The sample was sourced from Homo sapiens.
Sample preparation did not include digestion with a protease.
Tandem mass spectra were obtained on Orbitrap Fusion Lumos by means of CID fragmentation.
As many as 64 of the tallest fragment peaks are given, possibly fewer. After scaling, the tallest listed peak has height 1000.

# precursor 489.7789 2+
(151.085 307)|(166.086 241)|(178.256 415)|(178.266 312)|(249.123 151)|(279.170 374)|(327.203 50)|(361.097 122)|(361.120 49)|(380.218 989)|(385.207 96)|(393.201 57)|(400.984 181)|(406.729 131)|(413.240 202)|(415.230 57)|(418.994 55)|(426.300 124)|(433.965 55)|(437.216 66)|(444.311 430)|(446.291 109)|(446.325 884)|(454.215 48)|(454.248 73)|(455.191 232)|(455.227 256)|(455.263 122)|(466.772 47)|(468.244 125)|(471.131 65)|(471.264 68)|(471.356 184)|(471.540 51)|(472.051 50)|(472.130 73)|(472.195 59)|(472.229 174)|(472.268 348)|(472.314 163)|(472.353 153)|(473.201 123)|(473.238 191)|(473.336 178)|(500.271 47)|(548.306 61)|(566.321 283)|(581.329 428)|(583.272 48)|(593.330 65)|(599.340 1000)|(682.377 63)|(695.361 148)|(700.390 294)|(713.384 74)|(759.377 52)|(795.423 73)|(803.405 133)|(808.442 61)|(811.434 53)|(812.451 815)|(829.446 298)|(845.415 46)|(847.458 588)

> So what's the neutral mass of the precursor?
The neutral mass is 977.543 Da, from (m/z − 1.00728) × 2.

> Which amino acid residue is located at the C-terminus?
Leucine or isoleucine, written L/I.

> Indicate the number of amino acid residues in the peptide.
Residue count: 9.

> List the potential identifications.
AVIESVTFL
Est. probability: 99%
Next best: n/a

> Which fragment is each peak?
y2 = 279.170, y3 = 380.218, b4 = 413.240, b5 = 500.271, y5-H2O = 548.306, y5 = 566.321, b6-H2O = 581.329, b6 = 599.340, b7-H2O = 682.377, y6 = 695.361, b7 = 700.390, y7 = 808.442, b8-H2O = 829.446, b8 = 847.458

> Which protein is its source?
Dual E2 ubiquitin-conjugating enzyme/E3 ubiquitin-protein ligase BIRC6 (BIRC6, Q9NR09), residues 2858 to 2866.